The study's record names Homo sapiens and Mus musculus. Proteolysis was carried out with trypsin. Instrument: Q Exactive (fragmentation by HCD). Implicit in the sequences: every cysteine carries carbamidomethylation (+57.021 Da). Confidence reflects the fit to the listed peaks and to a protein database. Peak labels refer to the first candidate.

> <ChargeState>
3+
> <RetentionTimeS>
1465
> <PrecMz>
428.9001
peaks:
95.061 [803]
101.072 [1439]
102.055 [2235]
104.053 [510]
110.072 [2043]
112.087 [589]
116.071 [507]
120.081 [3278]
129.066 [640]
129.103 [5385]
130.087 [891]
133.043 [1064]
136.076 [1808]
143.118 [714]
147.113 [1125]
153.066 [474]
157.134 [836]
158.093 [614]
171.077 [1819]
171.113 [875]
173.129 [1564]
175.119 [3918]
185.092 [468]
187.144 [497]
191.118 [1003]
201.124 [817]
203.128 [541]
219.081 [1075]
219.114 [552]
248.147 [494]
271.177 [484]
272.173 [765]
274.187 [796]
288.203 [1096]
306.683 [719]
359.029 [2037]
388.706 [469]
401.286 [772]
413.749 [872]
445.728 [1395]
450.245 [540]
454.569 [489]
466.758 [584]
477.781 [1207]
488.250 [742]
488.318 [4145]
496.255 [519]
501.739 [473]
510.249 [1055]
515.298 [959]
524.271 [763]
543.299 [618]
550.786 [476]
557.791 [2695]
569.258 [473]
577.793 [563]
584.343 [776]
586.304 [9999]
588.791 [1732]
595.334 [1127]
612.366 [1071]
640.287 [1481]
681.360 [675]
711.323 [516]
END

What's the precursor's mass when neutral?
Taking the proton mass 1.00728 off the m/z and then multiplying by 3 gives 1283.678 Da.

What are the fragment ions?
101.07	Imm-Q
112.09	Imm-R-NH3
133.04	Imm-C(cam)
143.12	a2
158.09	y1-NH3
171.11	b2
175.12	y1
272.17	y2
306.68	y5++
413.75	y7++
477.78	y8++
557.79	y9++
577.79	y10-NH3++
586.30	y10++
595.33	y5-NH3

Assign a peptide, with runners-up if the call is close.
#1 IGCQTLPSRPR (0.99)